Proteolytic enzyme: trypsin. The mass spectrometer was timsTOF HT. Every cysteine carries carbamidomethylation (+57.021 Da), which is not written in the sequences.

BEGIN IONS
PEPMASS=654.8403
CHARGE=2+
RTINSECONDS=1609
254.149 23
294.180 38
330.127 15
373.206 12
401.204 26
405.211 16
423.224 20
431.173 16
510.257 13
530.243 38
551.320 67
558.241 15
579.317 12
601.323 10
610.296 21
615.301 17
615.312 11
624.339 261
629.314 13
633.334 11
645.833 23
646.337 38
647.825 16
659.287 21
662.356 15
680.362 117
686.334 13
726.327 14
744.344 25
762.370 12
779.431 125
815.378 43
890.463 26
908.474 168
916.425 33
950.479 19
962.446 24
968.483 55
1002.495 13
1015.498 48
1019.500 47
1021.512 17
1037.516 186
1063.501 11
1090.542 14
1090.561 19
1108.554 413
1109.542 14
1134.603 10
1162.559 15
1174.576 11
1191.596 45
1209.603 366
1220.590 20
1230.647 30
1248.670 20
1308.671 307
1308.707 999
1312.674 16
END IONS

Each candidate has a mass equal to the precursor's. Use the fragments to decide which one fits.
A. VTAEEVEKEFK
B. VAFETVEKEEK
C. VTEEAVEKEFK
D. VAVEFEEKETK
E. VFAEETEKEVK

A = VTAEEVEKEFK.

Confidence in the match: 99%
Explained peaks:
254.149: b3-H2O
294.180: y2
330.127: int(AEE)
373.206: a4
401.204: b4
405.211: y3-H2O
423.224: y3
510.257: y8-H2O^2
530.243: b5
551.320: y4
601.323: a6
629.314: b6
645.833: precursor-H2O^2
662.356: y5-H2O
680.362: y5
779.431: y6
890.463: y7-H2O
908.474: y7
1015.498: b9
1019.500: y8-H2O
1037.516: y8
1090.542: y9-H2O
1108.554: y9
1162.559: b10
1191.596: y10-H2O
1209.603: y10
1308.671: precursor